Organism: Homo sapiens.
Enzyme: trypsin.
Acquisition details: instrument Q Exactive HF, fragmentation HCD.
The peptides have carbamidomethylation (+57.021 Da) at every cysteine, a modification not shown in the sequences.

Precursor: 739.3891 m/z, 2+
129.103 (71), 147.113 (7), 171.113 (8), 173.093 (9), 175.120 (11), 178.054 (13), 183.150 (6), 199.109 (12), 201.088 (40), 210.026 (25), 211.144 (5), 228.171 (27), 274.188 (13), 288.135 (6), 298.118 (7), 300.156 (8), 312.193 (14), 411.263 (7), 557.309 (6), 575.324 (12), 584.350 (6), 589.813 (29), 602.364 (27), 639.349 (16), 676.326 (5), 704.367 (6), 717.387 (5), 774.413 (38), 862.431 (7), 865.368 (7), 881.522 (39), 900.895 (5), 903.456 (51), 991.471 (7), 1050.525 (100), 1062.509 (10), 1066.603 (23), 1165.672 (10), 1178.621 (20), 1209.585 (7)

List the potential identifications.
AEVKFEGDTLVNR
Estimated confidence: 99%

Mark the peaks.
173.093 → a2
175.120 → y1
201.088 → b2
228.171 → internal-VK
300.156 → b3
557.309 → b5-H2O
575.324 → b5
584.350 → y5-H2O
589.813 → y10++
602.364 → y5
639.349 → y11++
704.367 → b6
717.387 → y6
774.413 → y7
903.456 → y8
1050.525 → y9
1178.621 → y10